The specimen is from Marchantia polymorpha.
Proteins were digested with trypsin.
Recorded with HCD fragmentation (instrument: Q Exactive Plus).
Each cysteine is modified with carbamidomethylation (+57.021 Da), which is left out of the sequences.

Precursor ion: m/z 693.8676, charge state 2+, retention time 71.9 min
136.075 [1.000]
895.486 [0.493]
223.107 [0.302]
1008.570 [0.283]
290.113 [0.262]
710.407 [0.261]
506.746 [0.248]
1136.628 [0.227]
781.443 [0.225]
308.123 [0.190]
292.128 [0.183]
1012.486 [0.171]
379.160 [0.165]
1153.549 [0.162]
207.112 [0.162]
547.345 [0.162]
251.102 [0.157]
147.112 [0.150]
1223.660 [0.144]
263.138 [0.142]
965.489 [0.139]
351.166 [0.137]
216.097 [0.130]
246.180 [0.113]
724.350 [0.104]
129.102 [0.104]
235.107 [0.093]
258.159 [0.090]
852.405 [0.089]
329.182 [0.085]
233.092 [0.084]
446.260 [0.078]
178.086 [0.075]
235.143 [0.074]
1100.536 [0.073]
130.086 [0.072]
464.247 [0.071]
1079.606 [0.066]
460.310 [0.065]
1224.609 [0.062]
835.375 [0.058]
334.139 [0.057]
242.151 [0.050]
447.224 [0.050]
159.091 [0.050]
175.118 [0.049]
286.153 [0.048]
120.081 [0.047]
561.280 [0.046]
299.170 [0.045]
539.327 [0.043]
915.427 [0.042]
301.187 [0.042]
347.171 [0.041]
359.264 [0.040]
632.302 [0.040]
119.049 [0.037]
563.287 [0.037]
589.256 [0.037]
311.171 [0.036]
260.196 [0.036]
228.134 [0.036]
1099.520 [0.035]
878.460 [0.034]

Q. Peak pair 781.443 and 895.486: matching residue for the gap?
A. Observed 114.043, residue mass 114.043, matched to asparagine (N).

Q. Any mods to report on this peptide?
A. None.

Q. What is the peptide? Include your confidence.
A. YSGALNAYSTIVK
P(correct): 99%
Could also be: none in contention

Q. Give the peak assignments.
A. {"136.08": "Y immonium", "895.49": "y8", "223.11": "a2", "1008.57": "y9", "290.11": "b3-H2O", "710.41": "y6", "1136.63": "y11", "781.44": "y7", "308.12": "b3", "379.16": "b4", "547.35": "y5", "251.10": "b2", "147.11": "y1", "1223.66": "y12", "351.17": "a4", "216.10": "internal SGA", "246.18": "y2", "129.10": "y1-H2O", "329.18": "internal SGAL", "233.09": "b2-H2O", "130.09": "y1-NH3", "1079.61": "y10", "460.31": "y4", "242.15": "internal GAL", "299.17": "internal ALN", "359.26": "y3", "589.26": "b6-NH3", "228.13": "internal LN", "878.46": "y8-NH3"}
Likely interfering peptide: YAGMLQYDGELK, charge 2, m/z 694.33; its peaks: b2 235.11, y2 260.20, b3 292.13, y4 446.26, y6 724.35, y7 852.41, y8 965.49, y10 1153.55